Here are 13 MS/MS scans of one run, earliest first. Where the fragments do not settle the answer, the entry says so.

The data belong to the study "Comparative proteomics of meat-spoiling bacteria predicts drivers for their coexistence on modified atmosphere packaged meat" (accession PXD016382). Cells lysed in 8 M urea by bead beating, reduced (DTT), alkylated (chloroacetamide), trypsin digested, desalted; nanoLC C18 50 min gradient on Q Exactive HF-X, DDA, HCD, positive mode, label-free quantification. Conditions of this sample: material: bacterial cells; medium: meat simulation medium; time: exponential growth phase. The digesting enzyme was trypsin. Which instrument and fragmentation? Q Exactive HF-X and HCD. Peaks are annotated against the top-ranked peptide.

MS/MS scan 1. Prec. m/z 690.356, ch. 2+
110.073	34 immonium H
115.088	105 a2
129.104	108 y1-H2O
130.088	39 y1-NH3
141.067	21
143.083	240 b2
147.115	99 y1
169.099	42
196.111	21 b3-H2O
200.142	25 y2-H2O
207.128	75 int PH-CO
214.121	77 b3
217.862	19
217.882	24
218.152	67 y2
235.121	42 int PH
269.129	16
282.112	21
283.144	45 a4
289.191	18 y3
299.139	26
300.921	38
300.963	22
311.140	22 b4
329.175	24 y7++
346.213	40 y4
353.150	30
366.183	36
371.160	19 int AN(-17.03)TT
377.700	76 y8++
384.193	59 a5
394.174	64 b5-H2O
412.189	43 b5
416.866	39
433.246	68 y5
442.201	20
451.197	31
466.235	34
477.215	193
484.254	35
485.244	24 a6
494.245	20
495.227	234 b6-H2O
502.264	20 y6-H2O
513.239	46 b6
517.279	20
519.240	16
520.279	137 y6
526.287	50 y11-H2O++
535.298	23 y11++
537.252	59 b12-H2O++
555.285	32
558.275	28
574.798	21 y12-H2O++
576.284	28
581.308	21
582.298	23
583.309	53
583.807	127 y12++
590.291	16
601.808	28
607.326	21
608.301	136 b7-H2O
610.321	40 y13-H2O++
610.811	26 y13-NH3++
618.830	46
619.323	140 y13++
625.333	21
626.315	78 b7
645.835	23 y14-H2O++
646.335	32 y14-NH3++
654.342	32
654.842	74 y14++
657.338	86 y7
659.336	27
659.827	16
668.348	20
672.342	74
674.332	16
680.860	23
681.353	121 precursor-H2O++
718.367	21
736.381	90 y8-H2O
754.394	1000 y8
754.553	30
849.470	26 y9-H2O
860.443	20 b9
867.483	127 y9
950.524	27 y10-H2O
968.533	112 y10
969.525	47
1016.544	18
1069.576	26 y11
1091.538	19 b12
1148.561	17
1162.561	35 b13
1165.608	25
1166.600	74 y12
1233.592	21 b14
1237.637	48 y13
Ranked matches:
1. AAAN(-17.03)TTLPHSSGAAK: 90%

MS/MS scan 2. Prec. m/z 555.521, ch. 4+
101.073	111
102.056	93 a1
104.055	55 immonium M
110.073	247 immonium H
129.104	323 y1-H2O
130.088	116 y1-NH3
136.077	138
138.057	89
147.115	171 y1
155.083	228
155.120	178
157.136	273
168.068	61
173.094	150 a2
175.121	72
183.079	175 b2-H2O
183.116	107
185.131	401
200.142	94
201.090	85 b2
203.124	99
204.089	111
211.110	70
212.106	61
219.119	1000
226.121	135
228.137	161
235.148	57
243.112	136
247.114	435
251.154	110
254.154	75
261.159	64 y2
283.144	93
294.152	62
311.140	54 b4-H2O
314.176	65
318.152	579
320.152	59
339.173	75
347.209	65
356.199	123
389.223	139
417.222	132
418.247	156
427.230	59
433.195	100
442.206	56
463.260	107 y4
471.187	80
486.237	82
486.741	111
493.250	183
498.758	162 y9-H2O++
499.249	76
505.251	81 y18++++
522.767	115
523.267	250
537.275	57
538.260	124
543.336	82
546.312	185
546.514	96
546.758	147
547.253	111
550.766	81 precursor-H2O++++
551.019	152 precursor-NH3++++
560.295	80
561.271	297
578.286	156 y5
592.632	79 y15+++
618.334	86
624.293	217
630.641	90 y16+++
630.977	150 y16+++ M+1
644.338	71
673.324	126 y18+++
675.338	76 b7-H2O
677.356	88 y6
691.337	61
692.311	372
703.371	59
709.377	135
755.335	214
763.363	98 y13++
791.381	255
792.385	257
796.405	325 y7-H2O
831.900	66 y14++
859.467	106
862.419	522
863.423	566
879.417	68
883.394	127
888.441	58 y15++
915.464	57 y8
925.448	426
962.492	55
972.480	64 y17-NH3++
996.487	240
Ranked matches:
1. EAGANIHMNHEVTHVDTTNK picked at isotope +1: 99%

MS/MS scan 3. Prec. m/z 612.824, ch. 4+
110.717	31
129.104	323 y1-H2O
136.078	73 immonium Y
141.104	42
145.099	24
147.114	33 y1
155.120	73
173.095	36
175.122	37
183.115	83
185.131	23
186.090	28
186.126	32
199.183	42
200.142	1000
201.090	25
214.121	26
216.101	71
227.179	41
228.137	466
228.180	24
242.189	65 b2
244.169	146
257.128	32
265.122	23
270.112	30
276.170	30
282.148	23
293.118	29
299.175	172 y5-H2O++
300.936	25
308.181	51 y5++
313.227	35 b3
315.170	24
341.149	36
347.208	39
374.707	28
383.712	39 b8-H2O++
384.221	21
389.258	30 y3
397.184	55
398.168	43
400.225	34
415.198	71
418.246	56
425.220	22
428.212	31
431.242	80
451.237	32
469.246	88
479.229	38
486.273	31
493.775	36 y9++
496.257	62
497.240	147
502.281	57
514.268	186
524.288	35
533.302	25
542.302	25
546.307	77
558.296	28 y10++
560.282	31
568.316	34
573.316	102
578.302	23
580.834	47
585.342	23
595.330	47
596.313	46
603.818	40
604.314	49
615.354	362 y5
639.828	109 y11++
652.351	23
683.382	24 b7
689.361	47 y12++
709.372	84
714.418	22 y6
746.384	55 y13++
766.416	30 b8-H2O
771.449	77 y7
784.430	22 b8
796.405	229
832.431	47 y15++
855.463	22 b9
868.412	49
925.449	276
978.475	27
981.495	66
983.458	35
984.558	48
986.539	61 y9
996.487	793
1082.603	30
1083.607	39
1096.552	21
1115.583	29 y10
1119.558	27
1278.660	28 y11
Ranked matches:
1. IKAPGDTTATNVYESQGVPENKK picked at isotope +1: 99%

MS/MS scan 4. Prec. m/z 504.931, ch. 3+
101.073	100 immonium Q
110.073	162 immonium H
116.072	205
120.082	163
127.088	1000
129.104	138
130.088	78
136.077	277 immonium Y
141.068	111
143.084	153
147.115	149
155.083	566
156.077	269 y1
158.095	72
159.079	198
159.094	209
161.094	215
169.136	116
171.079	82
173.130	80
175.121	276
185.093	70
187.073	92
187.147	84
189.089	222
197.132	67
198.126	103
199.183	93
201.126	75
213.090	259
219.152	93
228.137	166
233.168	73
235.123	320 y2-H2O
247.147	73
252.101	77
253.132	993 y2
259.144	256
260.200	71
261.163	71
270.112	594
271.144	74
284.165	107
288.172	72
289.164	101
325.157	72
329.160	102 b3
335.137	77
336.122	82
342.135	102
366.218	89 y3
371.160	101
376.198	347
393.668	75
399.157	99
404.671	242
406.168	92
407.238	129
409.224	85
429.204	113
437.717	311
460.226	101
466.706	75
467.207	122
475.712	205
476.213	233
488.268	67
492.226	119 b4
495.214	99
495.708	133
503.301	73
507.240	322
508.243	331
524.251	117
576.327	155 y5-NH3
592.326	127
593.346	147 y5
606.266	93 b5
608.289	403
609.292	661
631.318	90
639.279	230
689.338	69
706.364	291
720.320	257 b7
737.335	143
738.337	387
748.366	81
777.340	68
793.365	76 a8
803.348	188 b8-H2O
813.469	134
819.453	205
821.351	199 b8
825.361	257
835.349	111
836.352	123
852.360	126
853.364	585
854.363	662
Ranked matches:
1. RGDYNGGTVQVIPH: 99%

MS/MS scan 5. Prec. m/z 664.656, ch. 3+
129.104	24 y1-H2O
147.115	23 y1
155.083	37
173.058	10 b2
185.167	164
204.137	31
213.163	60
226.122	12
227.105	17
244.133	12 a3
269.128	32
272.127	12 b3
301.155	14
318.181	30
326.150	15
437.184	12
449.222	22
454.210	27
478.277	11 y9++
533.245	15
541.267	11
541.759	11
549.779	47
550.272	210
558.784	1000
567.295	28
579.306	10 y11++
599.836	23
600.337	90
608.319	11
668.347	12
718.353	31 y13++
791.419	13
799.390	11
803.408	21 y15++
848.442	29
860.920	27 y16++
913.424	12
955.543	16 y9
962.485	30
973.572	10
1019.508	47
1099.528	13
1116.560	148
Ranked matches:
1. N(+0.98)GVDGIYDSDPNKNANAVK: 85%

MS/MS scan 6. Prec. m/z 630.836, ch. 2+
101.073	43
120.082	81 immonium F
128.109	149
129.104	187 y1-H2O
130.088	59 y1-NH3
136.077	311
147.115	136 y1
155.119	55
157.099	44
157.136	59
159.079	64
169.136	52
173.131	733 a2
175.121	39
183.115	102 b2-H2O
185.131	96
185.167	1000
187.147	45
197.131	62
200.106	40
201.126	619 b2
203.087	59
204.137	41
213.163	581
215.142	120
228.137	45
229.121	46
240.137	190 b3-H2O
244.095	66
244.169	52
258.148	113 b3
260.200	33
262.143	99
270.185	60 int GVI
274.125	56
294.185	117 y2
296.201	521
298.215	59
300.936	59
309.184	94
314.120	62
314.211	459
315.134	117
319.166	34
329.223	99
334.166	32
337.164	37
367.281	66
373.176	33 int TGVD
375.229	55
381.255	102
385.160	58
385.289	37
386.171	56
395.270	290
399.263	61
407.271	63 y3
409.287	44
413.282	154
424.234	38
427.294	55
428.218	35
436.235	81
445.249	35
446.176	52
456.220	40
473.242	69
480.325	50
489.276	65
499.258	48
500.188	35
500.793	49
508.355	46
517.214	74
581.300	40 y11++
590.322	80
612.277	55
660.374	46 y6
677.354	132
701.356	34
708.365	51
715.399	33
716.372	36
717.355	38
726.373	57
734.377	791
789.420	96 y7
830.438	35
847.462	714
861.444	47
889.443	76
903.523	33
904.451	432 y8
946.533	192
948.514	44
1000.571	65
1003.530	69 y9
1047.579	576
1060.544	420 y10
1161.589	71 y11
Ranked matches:
1. VTGVDEN(-17.03)GVIFK: 70%

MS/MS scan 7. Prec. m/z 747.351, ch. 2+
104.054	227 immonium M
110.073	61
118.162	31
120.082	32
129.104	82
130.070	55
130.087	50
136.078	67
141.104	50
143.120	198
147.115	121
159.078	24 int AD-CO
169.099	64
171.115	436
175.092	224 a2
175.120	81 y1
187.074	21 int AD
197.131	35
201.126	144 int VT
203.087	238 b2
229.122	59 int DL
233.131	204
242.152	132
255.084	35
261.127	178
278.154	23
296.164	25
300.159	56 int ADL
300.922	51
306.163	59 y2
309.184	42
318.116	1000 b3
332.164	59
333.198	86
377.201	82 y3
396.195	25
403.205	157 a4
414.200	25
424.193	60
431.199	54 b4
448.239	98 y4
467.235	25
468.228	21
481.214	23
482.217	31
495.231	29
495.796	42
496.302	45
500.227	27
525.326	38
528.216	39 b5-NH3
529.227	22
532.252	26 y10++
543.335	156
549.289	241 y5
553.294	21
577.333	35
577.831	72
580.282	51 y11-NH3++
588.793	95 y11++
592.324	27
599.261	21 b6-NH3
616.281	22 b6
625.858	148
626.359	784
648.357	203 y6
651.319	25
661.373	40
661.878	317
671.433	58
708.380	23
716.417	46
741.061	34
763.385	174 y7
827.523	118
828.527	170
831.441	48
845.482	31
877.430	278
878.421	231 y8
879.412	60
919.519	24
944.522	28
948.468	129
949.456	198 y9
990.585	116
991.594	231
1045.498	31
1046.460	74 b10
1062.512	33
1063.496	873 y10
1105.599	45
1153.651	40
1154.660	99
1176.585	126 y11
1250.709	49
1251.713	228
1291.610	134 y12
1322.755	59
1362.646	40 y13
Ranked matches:
1. MADLNAN(+0.98)DVTAAMR: 65%
2. MADLN(+0.98)ANDVTAAMR: 35%

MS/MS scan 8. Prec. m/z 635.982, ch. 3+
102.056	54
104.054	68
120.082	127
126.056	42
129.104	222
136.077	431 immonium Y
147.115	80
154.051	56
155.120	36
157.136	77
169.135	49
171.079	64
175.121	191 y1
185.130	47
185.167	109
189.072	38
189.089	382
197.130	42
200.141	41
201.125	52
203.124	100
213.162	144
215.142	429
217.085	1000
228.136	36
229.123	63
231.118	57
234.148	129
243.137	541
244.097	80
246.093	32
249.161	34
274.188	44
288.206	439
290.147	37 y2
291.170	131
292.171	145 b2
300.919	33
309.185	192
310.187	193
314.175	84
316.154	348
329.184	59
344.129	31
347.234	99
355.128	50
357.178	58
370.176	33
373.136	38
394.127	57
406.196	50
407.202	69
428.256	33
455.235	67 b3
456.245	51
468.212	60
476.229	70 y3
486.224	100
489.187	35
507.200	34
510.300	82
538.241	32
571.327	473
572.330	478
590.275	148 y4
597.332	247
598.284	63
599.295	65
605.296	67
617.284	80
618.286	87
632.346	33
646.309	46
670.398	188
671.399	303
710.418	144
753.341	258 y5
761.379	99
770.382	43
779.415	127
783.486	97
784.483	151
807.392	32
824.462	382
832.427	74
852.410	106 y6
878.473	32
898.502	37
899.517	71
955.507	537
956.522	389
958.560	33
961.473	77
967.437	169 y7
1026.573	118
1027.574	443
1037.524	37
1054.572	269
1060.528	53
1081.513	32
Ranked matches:
1. YKYPGTNIDVYNWDR picked at isotope +2: 90%

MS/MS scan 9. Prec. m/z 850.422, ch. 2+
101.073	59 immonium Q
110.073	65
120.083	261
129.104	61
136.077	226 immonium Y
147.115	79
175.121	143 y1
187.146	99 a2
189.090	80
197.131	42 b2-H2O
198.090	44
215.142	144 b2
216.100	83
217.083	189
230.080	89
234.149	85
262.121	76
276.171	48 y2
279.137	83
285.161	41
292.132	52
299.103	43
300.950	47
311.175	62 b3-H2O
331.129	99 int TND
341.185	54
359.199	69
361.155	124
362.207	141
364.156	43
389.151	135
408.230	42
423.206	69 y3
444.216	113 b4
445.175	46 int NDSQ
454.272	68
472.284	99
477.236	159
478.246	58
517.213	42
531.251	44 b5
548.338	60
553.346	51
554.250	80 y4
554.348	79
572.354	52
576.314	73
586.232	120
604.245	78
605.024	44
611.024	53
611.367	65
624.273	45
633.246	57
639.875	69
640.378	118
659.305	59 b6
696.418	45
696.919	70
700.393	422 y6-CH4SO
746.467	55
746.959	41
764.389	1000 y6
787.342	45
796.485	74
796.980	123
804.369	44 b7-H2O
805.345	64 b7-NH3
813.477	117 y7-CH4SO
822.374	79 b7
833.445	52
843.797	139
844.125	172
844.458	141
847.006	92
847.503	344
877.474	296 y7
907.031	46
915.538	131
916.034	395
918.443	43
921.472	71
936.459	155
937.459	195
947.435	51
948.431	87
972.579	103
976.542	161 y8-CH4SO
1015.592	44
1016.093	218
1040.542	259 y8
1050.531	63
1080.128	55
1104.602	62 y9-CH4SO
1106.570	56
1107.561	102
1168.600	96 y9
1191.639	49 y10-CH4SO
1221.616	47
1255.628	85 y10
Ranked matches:
1. LTNDSQYLPLMM(+15.99)TR picked at isotope +1: 85%
2. LTNDSQYLPLM(+15.99)MTR picked at isotope +1: 10%

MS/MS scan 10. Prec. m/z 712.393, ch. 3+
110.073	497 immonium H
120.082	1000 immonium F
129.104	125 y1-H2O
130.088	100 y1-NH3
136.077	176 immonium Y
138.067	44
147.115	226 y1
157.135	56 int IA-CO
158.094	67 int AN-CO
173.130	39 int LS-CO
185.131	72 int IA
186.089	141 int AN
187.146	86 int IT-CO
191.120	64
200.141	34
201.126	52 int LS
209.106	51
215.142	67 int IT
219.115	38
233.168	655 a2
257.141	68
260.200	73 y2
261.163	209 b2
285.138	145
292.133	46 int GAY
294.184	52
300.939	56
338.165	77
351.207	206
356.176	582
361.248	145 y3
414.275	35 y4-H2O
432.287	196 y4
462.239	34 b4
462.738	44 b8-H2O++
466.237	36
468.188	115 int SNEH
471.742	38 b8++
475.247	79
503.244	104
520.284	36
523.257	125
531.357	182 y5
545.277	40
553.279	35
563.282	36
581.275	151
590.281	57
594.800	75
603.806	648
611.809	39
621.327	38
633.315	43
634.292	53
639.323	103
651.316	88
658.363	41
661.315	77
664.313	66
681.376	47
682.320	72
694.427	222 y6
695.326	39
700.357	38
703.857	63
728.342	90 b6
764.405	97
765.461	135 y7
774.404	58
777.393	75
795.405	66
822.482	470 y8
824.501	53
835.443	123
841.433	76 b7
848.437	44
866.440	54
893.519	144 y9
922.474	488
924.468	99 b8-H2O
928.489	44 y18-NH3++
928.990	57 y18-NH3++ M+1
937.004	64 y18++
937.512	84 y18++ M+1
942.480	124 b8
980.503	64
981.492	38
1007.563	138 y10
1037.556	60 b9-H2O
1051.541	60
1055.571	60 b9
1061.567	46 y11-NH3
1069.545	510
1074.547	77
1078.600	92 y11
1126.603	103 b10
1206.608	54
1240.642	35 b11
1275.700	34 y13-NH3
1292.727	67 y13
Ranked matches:
1. FLSNEHITIANAGAYVATLK picked at isotope +2: 99%

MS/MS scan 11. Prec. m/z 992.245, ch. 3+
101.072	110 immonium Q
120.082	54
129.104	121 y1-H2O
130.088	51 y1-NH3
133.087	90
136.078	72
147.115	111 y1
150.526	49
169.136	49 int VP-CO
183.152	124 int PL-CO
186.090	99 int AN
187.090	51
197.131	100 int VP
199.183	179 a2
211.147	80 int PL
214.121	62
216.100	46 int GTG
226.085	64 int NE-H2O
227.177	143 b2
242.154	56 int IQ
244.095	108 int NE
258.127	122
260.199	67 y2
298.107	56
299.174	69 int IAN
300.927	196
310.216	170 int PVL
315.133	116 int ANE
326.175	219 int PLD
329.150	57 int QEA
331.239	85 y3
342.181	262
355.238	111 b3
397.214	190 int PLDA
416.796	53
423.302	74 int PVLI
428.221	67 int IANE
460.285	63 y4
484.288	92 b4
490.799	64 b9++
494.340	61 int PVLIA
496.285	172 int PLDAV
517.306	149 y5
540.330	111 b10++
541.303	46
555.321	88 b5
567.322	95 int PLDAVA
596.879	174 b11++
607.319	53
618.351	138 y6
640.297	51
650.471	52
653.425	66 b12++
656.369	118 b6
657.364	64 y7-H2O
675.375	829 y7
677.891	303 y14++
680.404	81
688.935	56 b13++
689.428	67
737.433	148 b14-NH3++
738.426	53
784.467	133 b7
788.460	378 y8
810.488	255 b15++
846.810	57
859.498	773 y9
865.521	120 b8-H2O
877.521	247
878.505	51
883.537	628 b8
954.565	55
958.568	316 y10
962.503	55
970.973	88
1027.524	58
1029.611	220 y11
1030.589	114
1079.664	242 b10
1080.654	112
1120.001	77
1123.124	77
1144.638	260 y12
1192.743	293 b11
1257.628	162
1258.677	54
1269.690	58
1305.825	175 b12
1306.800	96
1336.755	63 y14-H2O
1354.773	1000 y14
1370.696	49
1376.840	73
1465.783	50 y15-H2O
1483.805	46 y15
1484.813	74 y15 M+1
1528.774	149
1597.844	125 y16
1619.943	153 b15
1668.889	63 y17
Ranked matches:
1. IIQEATKVPVLIANEPLDAVAIGTGEALK picked at isotope +1: 99%

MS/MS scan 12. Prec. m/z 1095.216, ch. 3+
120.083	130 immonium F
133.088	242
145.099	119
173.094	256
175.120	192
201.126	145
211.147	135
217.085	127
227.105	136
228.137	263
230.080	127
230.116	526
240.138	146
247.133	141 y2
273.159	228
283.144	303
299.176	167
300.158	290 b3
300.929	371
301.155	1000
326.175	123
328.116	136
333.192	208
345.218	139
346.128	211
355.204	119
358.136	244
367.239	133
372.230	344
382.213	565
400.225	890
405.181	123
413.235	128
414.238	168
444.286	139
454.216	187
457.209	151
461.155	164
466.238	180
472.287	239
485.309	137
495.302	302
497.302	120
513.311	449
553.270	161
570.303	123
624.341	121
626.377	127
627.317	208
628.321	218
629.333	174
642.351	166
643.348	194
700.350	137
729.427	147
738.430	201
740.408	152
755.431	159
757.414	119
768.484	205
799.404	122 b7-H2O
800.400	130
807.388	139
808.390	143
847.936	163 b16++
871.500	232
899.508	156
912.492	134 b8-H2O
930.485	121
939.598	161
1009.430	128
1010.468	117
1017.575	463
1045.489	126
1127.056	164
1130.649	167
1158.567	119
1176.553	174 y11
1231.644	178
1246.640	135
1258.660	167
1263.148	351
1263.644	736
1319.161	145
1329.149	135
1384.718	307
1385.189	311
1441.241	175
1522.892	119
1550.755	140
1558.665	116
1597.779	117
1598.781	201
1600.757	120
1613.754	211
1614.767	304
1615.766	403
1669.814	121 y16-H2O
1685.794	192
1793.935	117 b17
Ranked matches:
1. EGILFEQIAANTGHNVVSPEPAAMTIDTEDL picked at isotope +1: 60%

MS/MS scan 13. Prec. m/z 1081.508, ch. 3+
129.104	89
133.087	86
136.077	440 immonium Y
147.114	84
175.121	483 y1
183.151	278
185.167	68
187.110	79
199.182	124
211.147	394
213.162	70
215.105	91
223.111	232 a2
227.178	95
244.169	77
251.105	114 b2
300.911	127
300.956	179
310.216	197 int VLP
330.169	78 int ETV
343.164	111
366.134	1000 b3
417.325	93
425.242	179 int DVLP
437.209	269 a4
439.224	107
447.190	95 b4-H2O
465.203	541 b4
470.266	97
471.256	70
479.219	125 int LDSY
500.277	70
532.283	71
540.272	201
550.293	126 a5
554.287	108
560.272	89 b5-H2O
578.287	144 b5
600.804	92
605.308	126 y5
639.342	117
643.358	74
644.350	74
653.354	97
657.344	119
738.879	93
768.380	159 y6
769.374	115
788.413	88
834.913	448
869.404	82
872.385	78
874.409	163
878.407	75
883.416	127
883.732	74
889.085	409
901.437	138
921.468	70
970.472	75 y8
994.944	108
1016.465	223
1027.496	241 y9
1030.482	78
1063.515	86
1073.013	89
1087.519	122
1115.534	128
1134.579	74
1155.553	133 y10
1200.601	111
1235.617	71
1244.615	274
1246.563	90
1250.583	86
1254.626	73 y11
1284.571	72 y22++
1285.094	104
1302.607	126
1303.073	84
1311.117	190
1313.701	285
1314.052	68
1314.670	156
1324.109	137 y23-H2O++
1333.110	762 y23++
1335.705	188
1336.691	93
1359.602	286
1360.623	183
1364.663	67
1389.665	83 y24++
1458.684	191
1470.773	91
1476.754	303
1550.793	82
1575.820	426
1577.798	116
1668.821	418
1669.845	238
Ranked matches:
1. SYDVLPPLLDSYEETVEVQGTTYPAFDR and a calcium ion in place of two protons (+37.947 Da), position not fixed by the fragments: 90%